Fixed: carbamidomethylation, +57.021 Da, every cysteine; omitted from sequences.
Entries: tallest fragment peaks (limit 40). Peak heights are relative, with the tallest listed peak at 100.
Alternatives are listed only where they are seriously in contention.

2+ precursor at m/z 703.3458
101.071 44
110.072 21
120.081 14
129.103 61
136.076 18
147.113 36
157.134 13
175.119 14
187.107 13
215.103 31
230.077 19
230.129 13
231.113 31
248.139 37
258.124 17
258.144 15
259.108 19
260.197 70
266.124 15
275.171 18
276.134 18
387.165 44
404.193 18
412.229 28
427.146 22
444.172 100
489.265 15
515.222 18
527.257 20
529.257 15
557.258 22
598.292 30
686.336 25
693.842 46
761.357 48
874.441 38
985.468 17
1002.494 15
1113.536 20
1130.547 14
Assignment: QFQQLYADHQK
Match confidence: 99%
Modified residues: none
Molecular formula: C63H92N18O19
Error: -1.1 ppm
Explained intensity: 61%
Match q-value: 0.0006
Source protein: Caprin-1-like (LOC116302796, A0A6P8IND7)
Position in protein: 82-92
Annotated peaks: 147.113 is y1, 275.171 is y2, 412.229 is y3, 527.257 is y4, 598.292 is y5, 761.357 is y6, 874.441 is y7, 1002.494 is y8, 1130.547 is y9, 276.134 is b2, 404.193 is b3, 129.103 is y1-H2O, 258.144 is y2-NH3, 985.468 is y8-NH3, 1113.536 is y9-NH3, 258.124 is b2-H2O, 259.108 is b2-NH3, 387.165 is b3-NH3, 515.222 is b4-NH3, 557.258 is b9-H2O++, 101.071 is a1, 248.139 is a2, 266.124 is int HQ, 110.072 is imm H, 120.081 is imm F, 136.076 is imm Y

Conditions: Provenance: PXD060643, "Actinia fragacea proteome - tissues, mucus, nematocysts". The biological source of the sample is Actinia fragacea. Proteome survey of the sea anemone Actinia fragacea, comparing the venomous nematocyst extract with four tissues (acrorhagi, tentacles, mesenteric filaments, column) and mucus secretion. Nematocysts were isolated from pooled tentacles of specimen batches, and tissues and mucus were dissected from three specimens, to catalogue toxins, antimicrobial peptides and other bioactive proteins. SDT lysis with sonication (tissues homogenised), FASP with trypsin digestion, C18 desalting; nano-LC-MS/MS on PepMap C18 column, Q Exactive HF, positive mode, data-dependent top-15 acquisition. Recorded for this sample: extract: SDT buffer protein extract, trypsin digest. Peptides were produced with trypsin as the protease. Recorded with HCD fragmentation (instrument: Q Exactive HF).